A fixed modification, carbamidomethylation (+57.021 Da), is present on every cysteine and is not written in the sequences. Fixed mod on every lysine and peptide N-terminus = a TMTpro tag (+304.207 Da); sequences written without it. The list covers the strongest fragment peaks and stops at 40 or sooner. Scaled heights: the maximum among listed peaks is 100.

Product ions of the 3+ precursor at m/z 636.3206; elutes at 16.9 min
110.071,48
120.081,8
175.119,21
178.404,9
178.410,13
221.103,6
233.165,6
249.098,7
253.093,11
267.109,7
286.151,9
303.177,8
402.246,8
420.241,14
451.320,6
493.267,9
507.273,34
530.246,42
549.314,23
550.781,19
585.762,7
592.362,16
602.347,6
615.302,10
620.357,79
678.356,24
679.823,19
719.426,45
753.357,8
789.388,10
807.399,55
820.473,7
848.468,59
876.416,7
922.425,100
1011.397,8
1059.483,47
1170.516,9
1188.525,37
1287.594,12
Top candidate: DSLVEHDEEFVQR
Certainty: very strong
Mods: only the fixed ones
Molecular formula: C76[13C]7H128N20[15N]2O29
Calculated monoisotopic mass: 1905.9393 Da
Mass error: +0.3 ppm
Intensity explained: 94%
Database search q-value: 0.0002
Protein: Protein prune homolog 2 (PRUNE2, Q8WUY3)
Residues: 561-573
Organism: Homo sapiens
Precursor neutral mass: 1905.940 Da
Residues the ladder does not order: none
Assignments: [(110.07, "imm(H)"), (120.08, "imm(F)"), (175.12, "y1"), (249.10, "internal-EH-18"), (253.09, "internal-HD"), (267.11, "internal-EH"), (286.15, "y2-17"), (303.18, "y2"), (402.25, "y3"), (420.24, "b1"), (493.27, "b6^2"), (507.27, "b2"), (530.25, "y8^2"), (549.31, "y4"), (550.78, "b7^2"), (585.76, "y9-18^2"), (592.36, "a3"), (602.35, "b3-18"), (615.30, "b8^2"), (620.36, "b3"), (678.36, "y5"), (679.82, "b9^2"), (719.43, "b4"), (753.36, "b10^2"), (789.39, "y6-18"), (807.40, "y6"), (820.47, "a5"), (848.47, "b5"), (922.43, "y7"), (1059.48, "y8"), (1170.52, "y9-18"), (1188.53, "y9"), (1287.59, "y10")]

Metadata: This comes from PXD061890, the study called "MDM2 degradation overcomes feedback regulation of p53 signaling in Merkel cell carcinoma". The biological material was derived from Homo sapiens. Proteins were cut into peptides with trypsin. Acquisition: HCD on Orbitrap Fusion Lumos.